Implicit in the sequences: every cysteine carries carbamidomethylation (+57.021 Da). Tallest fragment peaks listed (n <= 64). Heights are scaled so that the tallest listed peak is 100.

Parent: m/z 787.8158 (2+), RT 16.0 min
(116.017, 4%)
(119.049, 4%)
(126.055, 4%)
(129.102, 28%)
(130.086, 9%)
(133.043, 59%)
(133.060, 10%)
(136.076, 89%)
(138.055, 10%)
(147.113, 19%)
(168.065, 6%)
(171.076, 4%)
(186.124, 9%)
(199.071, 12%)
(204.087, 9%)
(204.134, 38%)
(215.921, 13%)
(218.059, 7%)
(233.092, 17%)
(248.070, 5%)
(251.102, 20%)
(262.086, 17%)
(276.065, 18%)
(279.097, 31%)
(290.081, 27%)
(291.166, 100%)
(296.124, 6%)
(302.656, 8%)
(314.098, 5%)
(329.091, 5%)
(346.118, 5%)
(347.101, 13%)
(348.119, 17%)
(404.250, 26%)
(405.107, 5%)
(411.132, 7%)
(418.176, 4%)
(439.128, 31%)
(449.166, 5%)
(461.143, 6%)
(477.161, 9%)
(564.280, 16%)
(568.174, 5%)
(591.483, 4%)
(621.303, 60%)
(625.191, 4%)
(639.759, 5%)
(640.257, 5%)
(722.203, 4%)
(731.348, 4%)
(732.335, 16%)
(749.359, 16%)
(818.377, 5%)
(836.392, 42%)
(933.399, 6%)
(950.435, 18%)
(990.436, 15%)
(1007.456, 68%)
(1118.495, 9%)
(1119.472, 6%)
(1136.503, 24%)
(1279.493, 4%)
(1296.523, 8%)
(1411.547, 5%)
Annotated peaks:
129.102: y1-H2O
130.086: y1-NH3
133.043: C(cam) immonium
136.076: Y immonium
147.113: y1
186.124: y2-H2O
204.134: y2
218.059: GC internal
248.070: DC-CO internal
251.102: a2
262.086: CE-CO internal
276.065: DC internal
279.097: b2
290.081: CE internal
291.166: y3
329.091: CEG-H2O internal
346.118: QGC internal
347.101: CEG internal
404.250: y4
405.107: DCE internal
411.132: a3
418.176: GCIS internal
439.128: b3
461.143: CEGN internal
564.280: y5
568.174: b4
621.303: y6
625.191: b5
639.759: y12-H2O++
640.257: y12-NH3++
722.203: b6-NH3
731.348: y7-H2O
732.335: y7-NH3
749.359: y7
818.377: y8-H2O
836.392: y8
950.435: y9
990.436: y10-NH3
1007.456: y10
1118.495: y11-H2O
1119.472: y11-NH3
1136.503: y11
1279.493: y12-NH3
1296.523: y12
1411.547: y13
Proposed peptides:
1) YDCEGNSQGCISGK	confident, 99%
Formula: C61H95N19O26S2; Share of listed intensity explained: 86%; Measured neutral mass: 1573.617 Da; Order taken from the database: none

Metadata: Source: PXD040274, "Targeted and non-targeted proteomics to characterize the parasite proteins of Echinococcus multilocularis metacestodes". organism=Echinococcus multilocularis. Sample details: material: metacestode vesicle tissue; method: nanoLC C18, Q Exactive, data-dependent label-free. The protease here was trypsin. How were the ions fragmented? By HCD.